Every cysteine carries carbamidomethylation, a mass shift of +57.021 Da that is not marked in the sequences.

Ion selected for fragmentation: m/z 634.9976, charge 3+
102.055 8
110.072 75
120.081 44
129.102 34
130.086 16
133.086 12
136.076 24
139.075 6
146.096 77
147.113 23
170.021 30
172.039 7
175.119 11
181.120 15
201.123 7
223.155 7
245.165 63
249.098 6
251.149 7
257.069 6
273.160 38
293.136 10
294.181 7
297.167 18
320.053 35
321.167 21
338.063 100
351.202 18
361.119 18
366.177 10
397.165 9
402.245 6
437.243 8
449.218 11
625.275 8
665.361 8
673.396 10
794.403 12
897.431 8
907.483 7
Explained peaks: 110.072 -> imm H, 245.165 -> a2, 120.081 -> imm F, 273.160 -> b2, 129.102 -> y1-H2O, 147.113 -> y1, 351.202 -> y3, 130.086 -> y1-NH3, 794.403 -> y7, 449.218 -> b7++, 366.177 -> internal HID, 397.165 -> internal MQH, 665.361 -> y6, 897.431 -> b7, 102.055 -> imm E, 907.483 -> y8, 294.181 -> y2
Matches:
1. (+26.02)-VFMQHIDVLENSLGFK	good
PTMs: an acetaldehyde adduct on the N-terminus | Precursor error: +0.0 ppm

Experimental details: organism=Rattus norvegicus. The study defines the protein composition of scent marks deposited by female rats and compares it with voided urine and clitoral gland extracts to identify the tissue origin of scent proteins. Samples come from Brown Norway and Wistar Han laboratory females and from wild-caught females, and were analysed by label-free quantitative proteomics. The proteins had been digested by trypsin.